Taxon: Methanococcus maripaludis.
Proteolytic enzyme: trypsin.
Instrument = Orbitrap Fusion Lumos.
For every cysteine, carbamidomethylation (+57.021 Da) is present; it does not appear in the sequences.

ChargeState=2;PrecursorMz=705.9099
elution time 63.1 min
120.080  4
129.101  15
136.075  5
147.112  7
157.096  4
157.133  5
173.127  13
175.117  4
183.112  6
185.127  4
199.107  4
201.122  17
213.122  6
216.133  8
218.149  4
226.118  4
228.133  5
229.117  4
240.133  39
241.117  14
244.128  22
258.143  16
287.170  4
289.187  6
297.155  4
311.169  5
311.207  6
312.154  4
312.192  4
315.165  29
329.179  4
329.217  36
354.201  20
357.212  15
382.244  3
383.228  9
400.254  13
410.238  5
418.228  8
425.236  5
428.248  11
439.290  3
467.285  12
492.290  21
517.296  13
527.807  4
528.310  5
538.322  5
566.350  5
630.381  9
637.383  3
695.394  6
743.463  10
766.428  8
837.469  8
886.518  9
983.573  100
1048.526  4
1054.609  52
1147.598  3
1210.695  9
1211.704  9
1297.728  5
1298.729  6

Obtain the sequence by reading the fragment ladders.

Since the precursor at m/z 705.9099 has charge 2+, its neutral mass is 1409.805 Da.

y fragments, read from the C-terminus, starting with one water and one proton (19.018):
y1 147.112: +128.094 = K
y2 218.149: +71.037 = A
y3 289.187: +71.038 = A
y4 418.228: +129.041 = E
y5 517.296: +99.068 = V
y6 630.381: +113.085 = L/I
y7 743.463: +113.082 = L/I
y8 886.518: +143.055 = E(+14.02)
y9 983.573: +97.055 = P
y10 1054.609: +71.036 = A
y ion 1210.695: +156.086 = a gap that fits R, or G + V (order open)
y ion 1297.728: +87.033 = S
How far from the last y ion to MH+? 113.08 = L/I

b ions: N-terminus first, starting mass one proton (1.007):
b2 201.122: +200.115 = a gap that fits L/I + S, or T + V (order open)
b3 258.143: +57.021 = G
b4 357.212: +99.069 = V
b5 428.248: +71.036 = A

Peptide: LSGVAPE(me)LIVEAAK | calculated mass: 1409.813 Da. Telling L from I takes more than these masses.

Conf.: 0.90
Matched peaks: [(129.101, "y1-H2O"), (147.112, "y1"), (157.096, "int(GV)"), (173.127, "a2"), (183.112, "b2-H2O"), (201.122, "b2"), (213.122, "int(PE(me)-CO)"), (218.149, "y2"), (226.118, "int(SGV-H2O)"), (228.133, "int(GVA)"), (229.117, "int(VE)"), (240.133, "b3-H2O"), (241.117, "int(PE(me))"), (244.128, "int(SGV)"), (258.143, "b3"), (289.187, "y3"), (312.154, "int(APE(me))"), (315.165, "int(SGVA)"), (329.217, "a4"), (354.201, "int(PE(me)L)"), (357.212, "b4"), (400.254, "a5"), (410.238, "b5-H2O"), (418.228, "y4"), (425.236, "int(APE(me)L)"), (428.248, "b5"), (467.285, "int(PE(me)LI)"), (492.290, "y9^2+"), (517.296, "y5"), (527.807, "y10^2+"), (528.310, "y10^2+ M+1"), (566.350, "int(PE(me)LIV)"), (630.381, "y6"), (695.394, "int(PE(me)LIVE)"), (743.463, "y7"), (886.518, "y8"), (983.573, "y9"), (1054.609, "y10"), (1210.695, "y12"), (1211.704, "y12 M+1"), (1297.728, "y13"), (1298.729, "y13 M+1")]